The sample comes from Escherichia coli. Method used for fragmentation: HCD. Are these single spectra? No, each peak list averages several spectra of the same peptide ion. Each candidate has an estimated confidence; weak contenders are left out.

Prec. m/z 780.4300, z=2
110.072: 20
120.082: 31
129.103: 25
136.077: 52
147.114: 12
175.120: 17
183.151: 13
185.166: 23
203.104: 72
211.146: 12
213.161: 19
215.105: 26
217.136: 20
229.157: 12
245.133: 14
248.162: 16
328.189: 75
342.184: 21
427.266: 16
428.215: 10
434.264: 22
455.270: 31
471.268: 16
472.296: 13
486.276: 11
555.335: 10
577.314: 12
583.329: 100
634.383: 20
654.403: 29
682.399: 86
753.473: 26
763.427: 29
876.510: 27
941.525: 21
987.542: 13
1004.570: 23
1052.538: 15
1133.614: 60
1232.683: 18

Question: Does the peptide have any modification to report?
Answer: No, nothing to report.

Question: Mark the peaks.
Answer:
- 129.103: y1-H2O
- 147.114: y1
- 215.105: b2
- 248.162: y2
- 328.189: b3
- 434.264: y4
- 634.383: y6
- 763.427: y7
- 876.510: y8
- 987.542: y9-NH3
- 1004.570: y9
- 1133.614: y10
- 1232.683: y11

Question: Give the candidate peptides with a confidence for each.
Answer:
1. VDLVEQLESLSVTK, probability 99%

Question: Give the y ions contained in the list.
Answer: y1, y2, y4, y6, y7, y8, y9, y10 and y11.

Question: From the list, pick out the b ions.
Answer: b2 and b3.

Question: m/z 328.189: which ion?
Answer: Ion: b3. m/z: 328.189. Corresponds to the first 3 residues (VDL), charge 1+.